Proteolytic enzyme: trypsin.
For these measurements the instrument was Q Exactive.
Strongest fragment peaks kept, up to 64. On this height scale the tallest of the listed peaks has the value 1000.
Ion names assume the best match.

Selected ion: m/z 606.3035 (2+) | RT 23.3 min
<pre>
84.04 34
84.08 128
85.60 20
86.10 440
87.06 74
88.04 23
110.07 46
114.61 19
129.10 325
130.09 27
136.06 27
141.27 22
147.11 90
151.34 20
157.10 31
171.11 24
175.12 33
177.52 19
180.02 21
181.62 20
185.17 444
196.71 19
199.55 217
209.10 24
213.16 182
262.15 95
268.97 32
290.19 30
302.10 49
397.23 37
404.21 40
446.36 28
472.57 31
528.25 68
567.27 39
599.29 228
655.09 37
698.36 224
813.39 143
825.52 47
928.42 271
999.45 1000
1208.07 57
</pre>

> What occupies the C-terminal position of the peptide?
Arginine, symbol R.

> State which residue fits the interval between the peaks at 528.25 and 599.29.
That is a gap of 71.04, so it matches alanine (A) (residue mass 71.04).

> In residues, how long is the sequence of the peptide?
Length: 11 residues.

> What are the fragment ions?
y1 +R at 175.12; y2 +S at 262.15; y4 +HE at 528.25; y5 +A at 599.29; y6 +V at 698.36; y7 +D at 813.39; y8 +D at 928.42; y9 +A at 999.45; b2 +IV at 213.16; a2 at 185.17; internal VA at 171.11; internal AH at 209.10; internal ADD at 302.10; Imm-E-H2O at 84.04; Imm-L/I at 86.10; Imm-D at 88.04; Imm-H at 110.07

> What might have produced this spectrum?
IVADDVAHESR, very strong, 99%

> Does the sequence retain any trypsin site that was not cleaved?
No site was missed.

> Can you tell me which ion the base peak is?
The annotation at m/z 999.45 is y9, which stands for the last 9 residues (ADDVAHESR), charge 1+.

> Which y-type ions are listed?
y1, y2, y4, y5, y6, y7, y8 and y9.